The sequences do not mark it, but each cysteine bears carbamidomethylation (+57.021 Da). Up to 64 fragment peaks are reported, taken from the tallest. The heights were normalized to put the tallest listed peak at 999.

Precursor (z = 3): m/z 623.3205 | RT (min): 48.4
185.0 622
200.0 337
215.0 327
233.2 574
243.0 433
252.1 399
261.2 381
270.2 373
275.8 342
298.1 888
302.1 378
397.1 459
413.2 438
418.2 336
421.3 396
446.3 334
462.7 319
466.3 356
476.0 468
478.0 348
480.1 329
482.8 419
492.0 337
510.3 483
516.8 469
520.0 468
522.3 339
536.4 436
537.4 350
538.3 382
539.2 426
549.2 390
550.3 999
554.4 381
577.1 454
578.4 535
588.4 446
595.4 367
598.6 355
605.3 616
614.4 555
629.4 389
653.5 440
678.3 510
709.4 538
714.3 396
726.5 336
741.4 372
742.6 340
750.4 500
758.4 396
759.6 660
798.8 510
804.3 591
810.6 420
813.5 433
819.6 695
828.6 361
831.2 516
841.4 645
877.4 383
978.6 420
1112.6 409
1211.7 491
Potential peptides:
1) FICHVVGITYQHIDR(+10)	high, 99%
Chemical formula: C78[13C]6H128N20[15N]4O22S; Calculated mass: 1866.9438 Da; Explained intensity: 20%; Bond coverage: 8 of 14; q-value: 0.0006; Measured neutral mass: 1866.940 Da; Residues the ladder does not order: F1-I2, C3-V5, G7-T9, I13-D14
Fragment matches:
mz,ion
185.0,y1
233.2,a2
261.2,b2
413.2,y3
550.3,y4
678.3,y5
804.3,y13^2+
841.4,y6
1112.6,y9
1211.7,y10

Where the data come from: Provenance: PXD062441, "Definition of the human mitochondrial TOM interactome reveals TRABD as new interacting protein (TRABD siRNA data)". organism=Homo sapiens. Sample details: strain: HEK293 Flp-In T-REx; material: whole cell lysate; medium: SILAC DMEM high glucose with 10% dialyzed FBS; time: 72 h after siRNA transfection; silac mix: TRABD siRNA versus non-targeting siRNA. Enzyme used for proteolysis: trypsin. Instrument = Orbitrap Ascend; fragmentation = HCD. MS2 resolution: low (0.5 m/z tolerance).